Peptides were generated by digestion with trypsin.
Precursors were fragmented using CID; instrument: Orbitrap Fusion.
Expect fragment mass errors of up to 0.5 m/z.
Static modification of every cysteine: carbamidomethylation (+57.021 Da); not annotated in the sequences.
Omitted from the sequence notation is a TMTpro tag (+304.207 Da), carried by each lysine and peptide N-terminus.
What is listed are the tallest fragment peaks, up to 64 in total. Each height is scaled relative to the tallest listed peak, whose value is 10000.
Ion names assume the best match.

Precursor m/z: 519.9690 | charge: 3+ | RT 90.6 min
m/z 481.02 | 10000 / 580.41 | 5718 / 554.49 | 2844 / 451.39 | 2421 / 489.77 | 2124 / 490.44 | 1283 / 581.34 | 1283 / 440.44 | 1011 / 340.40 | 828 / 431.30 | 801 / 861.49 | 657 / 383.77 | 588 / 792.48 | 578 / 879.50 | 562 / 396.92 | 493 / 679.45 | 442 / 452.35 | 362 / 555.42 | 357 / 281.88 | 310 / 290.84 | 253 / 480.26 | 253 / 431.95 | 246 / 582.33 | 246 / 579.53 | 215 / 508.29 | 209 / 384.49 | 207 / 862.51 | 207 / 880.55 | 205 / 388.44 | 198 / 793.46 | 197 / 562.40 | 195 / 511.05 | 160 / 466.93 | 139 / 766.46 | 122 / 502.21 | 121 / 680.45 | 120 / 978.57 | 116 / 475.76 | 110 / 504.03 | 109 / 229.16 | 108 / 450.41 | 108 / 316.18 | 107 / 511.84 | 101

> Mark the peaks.
y1 at 451.39, y2 at 580.41, y2++ at 290.84, y4 at 766.46, y4++ at 383.77, b5 at 792.48, b5++ at 396.92, b7 at 978.57, b7++ at 489.77, b8++ at 554.49, b7-H2O++ at 481.02, b4++ or y3++ at 340.40, b6-H2O++ or y5-H2O++ at 431.30, y5++ or b6++ at 440.44, y1 isotope at 452.35, y2 isotope at 581.34, b5 isotope at 793.46

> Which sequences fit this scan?
TTGDISVEK
Assignment confidence: high

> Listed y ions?
y1, y2 and y4.

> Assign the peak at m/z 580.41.
Assignment for m/z 580.41: y2, i.e. the last 2 residues (EK), charge 1+.

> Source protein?
Serine/threonine-protein kinase N1 (PKN1, Q16512), residues 544 to 552.

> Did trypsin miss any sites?
It has none.